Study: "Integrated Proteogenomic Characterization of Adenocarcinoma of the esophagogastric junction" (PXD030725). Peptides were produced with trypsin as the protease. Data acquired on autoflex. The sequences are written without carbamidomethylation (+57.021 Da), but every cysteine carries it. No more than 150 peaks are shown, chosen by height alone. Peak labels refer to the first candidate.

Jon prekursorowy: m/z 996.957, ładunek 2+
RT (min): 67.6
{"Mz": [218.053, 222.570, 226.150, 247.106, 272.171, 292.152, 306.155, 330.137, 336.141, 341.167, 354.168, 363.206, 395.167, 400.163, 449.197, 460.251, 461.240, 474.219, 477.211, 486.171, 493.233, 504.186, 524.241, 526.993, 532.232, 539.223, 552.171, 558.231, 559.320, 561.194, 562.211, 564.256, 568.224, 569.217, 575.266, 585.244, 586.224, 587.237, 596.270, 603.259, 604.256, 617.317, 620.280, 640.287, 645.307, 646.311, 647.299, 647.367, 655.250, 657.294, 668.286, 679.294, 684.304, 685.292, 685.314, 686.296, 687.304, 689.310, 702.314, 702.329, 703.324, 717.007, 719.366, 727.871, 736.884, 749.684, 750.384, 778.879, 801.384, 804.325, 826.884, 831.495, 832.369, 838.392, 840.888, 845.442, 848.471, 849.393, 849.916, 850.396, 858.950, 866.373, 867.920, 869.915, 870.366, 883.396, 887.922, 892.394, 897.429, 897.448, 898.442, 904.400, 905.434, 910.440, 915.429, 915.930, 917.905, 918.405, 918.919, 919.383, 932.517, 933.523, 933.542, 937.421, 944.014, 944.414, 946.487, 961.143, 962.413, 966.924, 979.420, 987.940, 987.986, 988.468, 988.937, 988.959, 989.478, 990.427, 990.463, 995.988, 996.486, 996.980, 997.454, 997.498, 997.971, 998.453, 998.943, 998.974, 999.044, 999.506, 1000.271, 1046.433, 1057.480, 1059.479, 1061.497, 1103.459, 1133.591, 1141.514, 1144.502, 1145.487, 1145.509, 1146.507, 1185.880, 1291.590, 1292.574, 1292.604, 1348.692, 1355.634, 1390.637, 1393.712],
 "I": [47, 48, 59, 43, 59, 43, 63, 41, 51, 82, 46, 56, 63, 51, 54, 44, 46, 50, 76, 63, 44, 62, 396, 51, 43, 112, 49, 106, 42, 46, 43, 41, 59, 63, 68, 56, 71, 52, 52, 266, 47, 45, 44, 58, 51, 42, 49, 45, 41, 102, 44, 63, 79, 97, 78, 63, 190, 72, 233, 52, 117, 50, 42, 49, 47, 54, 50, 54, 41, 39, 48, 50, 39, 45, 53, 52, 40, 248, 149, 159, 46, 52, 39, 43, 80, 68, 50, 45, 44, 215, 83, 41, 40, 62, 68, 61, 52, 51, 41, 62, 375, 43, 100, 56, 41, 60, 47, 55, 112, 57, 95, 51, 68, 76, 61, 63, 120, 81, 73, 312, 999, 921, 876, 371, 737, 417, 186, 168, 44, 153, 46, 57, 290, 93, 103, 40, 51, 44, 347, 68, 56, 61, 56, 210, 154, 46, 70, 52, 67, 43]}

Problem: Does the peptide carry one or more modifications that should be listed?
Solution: No, there is none to report.

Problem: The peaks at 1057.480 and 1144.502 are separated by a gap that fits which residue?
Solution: The distance between the peaks is 87.022, which fits the residue mass of serine (S), 87.032.

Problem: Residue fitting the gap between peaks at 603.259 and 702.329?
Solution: The peaks are 99.070 apart, matching valine (V) with residue mass 99.068.

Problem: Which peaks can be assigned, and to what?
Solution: 524.241 (y4) | 687.304 (y5) | 897.448 (y7) | 1057.480 (y8) | 1144.502 (y9) | 1291.590 (y10) | 1390.637 (y11) | 917.905 (y15^2) | 504.186 (b5) | 603.259 (b6) | 702.329 (b7) | 849.393 (b8) | 564.256 (y9-NH3^2) | 486.171 (b5-H2O) | 585.244 (b6-H2O) | 586.224 (b6-NH3) | 684.304 (b7-H2O) | 685.292 (b7-NH3) | 832.369 (b8-NH3) | 919.383 (b9-NH3) | 987.940 (p-H2O^2) | 461.240 (internal PLYS) | 686.296 (b7-NH3 13C) | 850.396 (b8 13C) | 918.405 (y15^2 13C) | 1145.509 (y9 13C) | 1146.507 (y9 13C2) | 1292.604 (y10 13C)

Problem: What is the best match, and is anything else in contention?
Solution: GTANCVVFSCPLYSFDR
Match confidence: 99%
Likely also present: TESIDVMDAVGSNIVVSTR (2+, m/z 997.00): 645.307 (b6) | 932.517 (y9) | 962.413 (b9) | 1348.692 (y13)